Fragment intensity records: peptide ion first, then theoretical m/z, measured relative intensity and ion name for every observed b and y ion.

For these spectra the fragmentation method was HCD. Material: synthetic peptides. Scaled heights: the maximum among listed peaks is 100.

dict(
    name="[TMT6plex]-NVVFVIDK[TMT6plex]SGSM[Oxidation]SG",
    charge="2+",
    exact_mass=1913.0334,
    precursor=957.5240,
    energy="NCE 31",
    peak_mz=[542.350, 443.282, 344.213, 788.487, 1016.598, 689.418, 898.450, 802.974, 687.431, 901.571, 730.948, 876.492, 1372.698, 759.458, 1013.477, 1126.561, 920.008, 1471.766, 1225.630],
    rel=[100, 94, 55, 55, 55, 52, 49, 39, 32, 28, 27, 26, 24, 21, 20, 20, 17, 16, 14],
    annotation=["b3", "b2", "b1", "b5", "b7", "b4", "y7", "b11++", "b8++", "b6", "b9++", "b12++", "y11", "b10++", "y8", "y9", "b13++", "y12", "y10"]
)

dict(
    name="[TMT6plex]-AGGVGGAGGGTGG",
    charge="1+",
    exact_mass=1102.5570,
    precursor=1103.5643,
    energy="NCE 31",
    peak_mz=[514.319, 699.399, 571.340, 628.362, 813.442, 301.207, 971.511, 870.463, 756.420, 415.250, 803.364, 358.229, 1028.532],
    rel=[100, 90, 56, 54, 49, 46, 44, 42, 32, 23, 23, 22, 21],
    annotation=["b4", "b7", "b5", "b6", "b9", "b1", "b11", "b10", "b8", "b3", "y12", "b2", "b12"]
)

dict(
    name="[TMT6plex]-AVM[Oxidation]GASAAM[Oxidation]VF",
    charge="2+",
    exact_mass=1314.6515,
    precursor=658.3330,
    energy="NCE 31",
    peak_mz=[904.476, 833.439, 1051.511, 675.370, 762.402, 604.333, 265.155, 166.086, 547.311, 400.276, 412.190],
    rel=[100, 49, 45, 43, 40, 24, 18, 13, 13, 6, 3],
    annotation=["b8", "b7", "b9", "b5", "b6", "b4", "y2", "y1", "b3", "b2", "y3"]
)

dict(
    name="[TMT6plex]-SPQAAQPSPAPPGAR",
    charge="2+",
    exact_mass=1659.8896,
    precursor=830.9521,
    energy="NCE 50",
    peak_mz=[317.202, 542.314, 175.119, 613.351, 497.283, 684.388, 665.373, 400.230, 812.446, 849.458, 246.156, 568.320, 752.405, 1119.591, 303.178, 414.255, 1048.553, 1344.702, 977.516, 996.531],
    rel=[100, 73, 63, 63, 54, 41, 26, 23, 23, 23, 8, 8, 5, 5, 4, 4, 4, 4, 3, 3],
    annotation=["b1", "b3", "y1", "b4", "y5", "b5", "y7", "y4", "b6", "y9", "y2", "y6", "y8", "y12", "y3", "b2", "y11", "y14", "y10", "b8"]
)

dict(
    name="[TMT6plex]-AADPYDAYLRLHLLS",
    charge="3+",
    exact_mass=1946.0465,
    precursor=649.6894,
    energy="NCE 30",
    peak_mz=[808.425, 487.271, 739.896, 864.967, 110.071, 584.324, 862.414, 683.354, 219.134, 730.898, 933.452, 543.327, 738.462, 851.546, 1014.609, 1200.674, 469.277, 747.387, 1085.647, 301.207, 332.218, 372.244, 507.808, 582.361, 600.840],
    rel=[100, 56, 53, 24, 21, 17, 13, 12, 10, 8, 7, 5, 5, 5, 5, 5, 3, 3, 3, 2, 1, 1, 1, 1, 1],
    annotation=["b12++", "b3", "b11++", "b13++", "imm. H", "b4", "b6", "b10++", "y2", "y12++", "b7", "y9++", "y6", "y7", "y8", "y10", "y4", "b5", "y9", "b1", "y3", "b2", "y8++", "y5", "y10++"]
)

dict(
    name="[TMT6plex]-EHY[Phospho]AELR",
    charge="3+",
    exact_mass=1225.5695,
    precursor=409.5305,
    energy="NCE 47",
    peak_mz=[359.213, 175.119, 288.203, 496.272, 488.283, 248.639, 417.246, 370.154, 731.312, 434.689, 739.301],
    rel=[100, 63, 36, 31, 14, 9, 6, 5, 3, 1, 1],
    annotation=["b1", "y1", "y2", "b2", "y4", "b2++", "y3", "b3++", "y5", "y6++", "b3"]
)

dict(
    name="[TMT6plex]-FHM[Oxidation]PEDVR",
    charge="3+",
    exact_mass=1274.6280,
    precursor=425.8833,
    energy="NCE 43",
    peak_mz=[274.187, 377.239, 514.298, 175.119, 257.652, 615.310, 389.214, 518.257, 308.158, 331.170],
    rel=[100, 67, 32, 27, 18, 14, 7, 7, 4, 1],
    annotation=["y2", "b1", "b2", "y1", "b2++", "y5", "y3", "y4", "y5++", "b3++"]
)

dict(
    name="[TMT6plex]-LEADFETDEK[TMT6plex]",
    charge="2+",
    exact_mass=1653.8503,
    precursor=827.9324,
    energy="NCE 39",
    peak_mz=[658.361, 505.318, 472.297, 376.276, 343.254, 721.393, 997.504, 934.472, 1150.547, 543.334, 805.429, 620.345, 850.436, 1112.531, 1183.568, 1035.520, 1279.589, 1312.611],
    rel=[100, 81, 60, 52, 51, 24, 21, 20, 19, 17, 16, 14, 9, 6, 6, 5, 5, 5],
    annotation=["b4", "y2", "b2", "y1", "b1", "y4", "y6", "b6", "b8", "b3", "b5", "y3", "y5", "y7", "y8", "b7", "b9", "y9"]
)

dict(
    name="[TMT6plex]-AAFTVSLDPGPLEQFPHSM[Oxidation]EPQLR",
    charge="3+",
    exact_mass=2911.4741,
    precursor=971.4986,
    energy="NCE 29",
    peak_mz=[1034.572, 1110.536, 939.962, 513.314, 719.429, 806.461, 620.361, 1188.646, 555.772, 519.313, 919.545, 372.244, 876.424, 1257.604, 175.119, 301.207, 507.245, 1385.663, 642.357, 1013.483, 629.306, 789.392, 862.925, 1514.706, 1527.826, 891.436, 1131.625, 1398.783, 1655.884, 1802.953, 757.856, 997.475, 1019.036, 1200.591, 1369.688, 1878.917],
    rel=[100, 30, 26, 19, 18, 15, 14, 13, 12, 9, 9, 8, 8, 8, 6, 6, 5, 5, 4, 4, 3, 3, 3, 3, 3, 2, 2, 2, 2, 2, 1, 1, 1, 1, 1, 1],
    annotation=["b8", "y9", "y16++", "y4", "b5", "b6", "b4", "b10", "y9++", "b3", "b7", "b2", "y7", "y10", "y1", "b1", "y8++", "y11", "y5", "y8", "y10++", "y6", "y14++", "y12", "b13", "y15++", "b9", "b12", "b14", "b15", "y12++", "y17++", "b17++", "b20++", "b23++", "y16"]
)

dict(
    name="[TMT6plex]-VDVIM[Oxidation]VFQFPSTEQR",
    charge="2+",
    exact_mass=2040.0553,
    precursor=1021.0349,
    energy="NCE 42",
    peak_mz=[444.266, 543.334, 656.418, 303.178, 329.239, 175.119, 717.353, 432.220, 803.453, 864.421, 1139.548, 533.268, 1238.616, 620.300, 902.522, 992.480],
    rel=[100, 35, 21, 20, 17, 16, 12, 5, 5, 5, 5, 4, 3, 2, 2, 2],
    annotation=["b2", "b3", "b4", "y2", "b1", "y1", "y6", "y3", "b5", "y7", "y9", "y4", "y10", "y5", "b6", "y8"]
)

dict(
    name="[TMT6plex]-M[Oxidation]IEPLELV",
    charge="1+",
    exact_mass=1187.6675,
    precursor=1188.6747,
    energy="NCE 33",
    peak_mz=[619.332, 377.206, 490.290, 958.512, 829.469, 1071.596, 716.385, 360.213, 699.392, 231.170, 118.086],
    rel=[100, 45, 28, 27, 14, 14, 5, 3, 3, 2, 1],
    annotation=["b3", "b1", "b2", "b6", "b5", "b7", "b4", "y3", "y6", "y2", "y1"]
)

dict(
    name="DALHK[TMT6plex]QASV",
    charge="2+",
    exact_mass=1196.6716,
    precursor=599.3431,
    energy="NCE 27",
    peak_mz=[497.288, 540.804, 449.769, 461.769, 761.472, 506.311, 397.740, 541.830, 437.214, 794.472, 404.214, 898.531, 187.071],
    rel=[100, 64, 58, 36, 32, 31, 25, 21, 14, 14, 12, 10, 8],
    annotation=["b7++", "b8++", "y6++", "b6++", "y5", "y7++", "b5++", "y8++", "b4", "b5", "y4", "y6", "b2"]
)

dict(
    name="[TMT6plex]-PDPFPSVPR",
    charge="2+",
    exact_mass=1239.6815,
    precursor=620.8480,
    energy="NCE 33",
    peak_mz=[799.446, 442.250, 272.172, 686.371, 969.524, 175.119, 870.456, 555.325, 702.393, 914.473],
    rel=[100, 73, 9, 9, 9, 7, 7, 3, 1, 1],
    annotation=["y7", "b2", "y2", "b4", "b7", "y1", "b6", "y5", "y6", "y8"]
)